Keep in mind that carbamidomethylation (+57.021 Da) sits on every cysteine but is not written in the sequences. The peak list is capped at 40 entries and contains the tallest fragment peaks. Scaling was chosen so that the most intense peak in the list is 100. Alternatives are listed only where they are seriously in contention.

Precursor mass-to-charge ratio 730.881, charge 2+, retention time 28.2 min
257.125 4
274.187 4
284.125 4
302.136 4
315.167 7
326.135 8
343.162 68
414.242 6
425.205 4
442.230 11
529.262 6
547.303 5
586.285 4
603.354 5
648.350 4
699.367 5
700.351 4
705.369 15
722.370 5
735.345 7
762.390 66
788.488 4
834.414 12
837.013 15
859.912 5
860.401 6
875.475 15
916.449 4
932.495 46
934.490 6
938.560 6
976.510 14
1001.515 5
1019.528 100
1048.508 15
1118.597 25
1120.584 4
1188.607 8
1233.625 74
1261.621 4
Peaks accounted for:
y2: 274.187
y4: 547.303
y5: 648.350
y6: 705.369
y7: 762.390
y8: 875.475
y9: 932.495
y10: 1019.528
y11: 1118.597
y12: 1233.625
b3: 343.162
b4: 442.230
b5: 529.262
b6: 586.285
b7: 699.367
y10-H2O: 1001.515
b3-NH3: 326.135
b4-NH3: 425.205
a3: 315.167
parent-NH3++: 722.370
internal DVS-H2O: 284.125
internal DVS: 302.136
Best hit: NIDVSGLGGTSWVR - 0.99
Mods: none
Formula: C63H101N19O21
Monoisotopic mass: 1459.7419 Da
Source protein: Isopentenyl-diphosphate delta-isomerase (fni, Q1D2E7)
Organism: Myxococcus xanthus
Residues whose order the peaks leave open: N1-I2, S11-W12, V13-R14

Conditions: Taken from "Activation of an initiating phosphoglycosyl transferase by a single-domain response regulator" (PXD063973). The analysed material came from Myxococcus xanthus DK 1622. Sample details: strain: DK1622 background; material: cells. Digestion protease: trypsin. The fragmentation method was HCD, and the measurements were made on Orbitrap Exploris 480.